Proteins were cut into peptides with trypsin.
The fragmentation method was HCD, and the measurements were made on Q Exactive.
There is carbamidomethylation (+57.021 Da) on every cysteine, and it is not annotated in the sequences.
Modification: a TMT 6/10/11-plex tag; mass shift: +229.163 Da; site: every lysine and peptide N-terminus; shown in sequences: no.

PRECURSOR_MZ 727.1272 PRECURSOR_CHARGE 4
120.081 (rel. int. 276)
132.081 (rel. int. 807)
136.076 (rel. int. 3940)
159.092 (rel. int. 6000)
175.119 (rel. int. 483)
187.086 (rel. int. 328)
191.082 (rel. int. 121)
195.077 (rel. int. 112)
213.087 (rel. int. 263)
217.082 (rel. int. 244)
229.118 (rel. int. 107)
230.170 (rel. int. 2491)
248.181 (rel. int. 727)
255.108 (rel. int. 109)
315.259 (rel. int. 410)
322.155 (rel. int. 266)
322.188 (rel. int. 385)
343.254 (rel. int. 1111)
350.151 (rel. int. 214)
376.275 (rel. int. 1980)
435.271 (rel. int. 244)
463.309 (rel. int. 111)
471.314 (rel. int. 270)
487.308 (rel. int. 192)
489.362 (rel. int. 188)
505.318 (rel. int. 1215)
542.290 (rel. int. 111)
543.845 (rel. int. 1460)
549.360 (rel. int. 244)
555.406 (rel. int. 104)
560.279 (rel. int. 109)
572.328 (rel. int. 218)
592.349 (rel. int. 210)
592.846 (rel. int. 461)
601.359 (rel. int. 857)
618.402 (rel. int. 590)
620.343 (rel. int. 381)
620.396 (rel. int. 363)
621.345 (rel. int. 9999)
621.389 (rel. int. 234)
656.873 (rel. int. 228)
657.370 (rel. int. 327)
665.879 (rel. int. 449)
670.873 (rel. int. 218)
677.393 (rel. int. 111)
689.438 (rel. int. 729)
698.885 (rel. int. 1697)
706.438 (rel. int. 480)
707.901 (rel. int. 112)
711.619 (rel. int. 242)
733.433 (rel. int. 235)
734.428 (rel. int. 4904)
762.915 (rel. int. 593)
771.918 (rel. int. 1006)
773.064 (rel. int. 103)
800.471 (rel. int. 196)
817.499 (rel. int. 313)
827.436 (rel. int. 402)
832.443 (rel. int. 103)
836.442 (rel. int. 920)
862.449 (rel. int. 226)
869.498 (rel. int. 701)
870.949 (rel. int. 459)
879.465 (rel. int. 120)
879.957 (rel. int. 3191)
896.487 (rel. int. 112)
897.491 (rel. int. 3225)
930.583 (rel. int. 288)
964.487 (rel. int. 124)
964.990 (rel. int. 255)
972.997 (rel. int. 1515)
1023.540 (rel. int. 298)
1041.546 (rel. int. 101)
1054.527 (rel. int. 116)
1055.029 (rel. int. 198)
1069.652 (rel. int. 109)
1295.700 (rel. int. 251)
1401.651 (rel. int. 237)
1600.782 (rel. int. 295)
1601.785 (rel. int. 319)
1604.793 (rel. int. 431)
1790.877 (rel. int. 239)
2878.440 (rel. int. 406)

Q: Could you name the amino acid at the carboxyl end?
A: That is lysine (K).

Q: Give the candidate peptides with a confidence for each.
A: LYDIYWSEEM[+15.9949]EDRLQALEK
Probability: 85%

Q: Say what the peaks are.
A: 376.275 [y1 +K], 505.318 [y2 +E], 618.402 [y3 +L], 689.438 [y4 +A], 817.499 [y5 +Q], 930.583 [y6 +L], 543.845 [y7++ +R], 601.359 [y8++ +D], 665.879 [y9++ +E], 343.254 [b1 +L], 621.345 [b3 +YD], 734.428 [b4 +I], 897.491 [b5 +Y], 487.308 [y2-H2O], 800.471 [y5-NH3], 1069.652 [y7-NH3], 592.349 [y8-H2O++], 592.846 [y8-NH3++], 656.873 [y9-H2O++], 657.370 [y9-NH3++], 315.259 [a1], 706.438 [a4], 869.498 [a5], 217.082 [internal SE], 229.118 [internal DI], 322.155 [internal YW-CO], 350.151 [internal YW], 136.076 [Imm-Y], 159.092 [Imm-W], 230.170 [tag ion]

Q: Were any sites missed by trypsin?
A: Yes: after R13 (1 in all).

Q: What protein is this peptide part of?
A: Ribonuclease inhibitor (RNH1, P13489), residues 434 to 452.

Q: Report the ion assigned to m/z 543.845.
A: The ion observed at m/z 543.845 is y7++. It represents the last 7 residues (RLQALEK), charge 2+.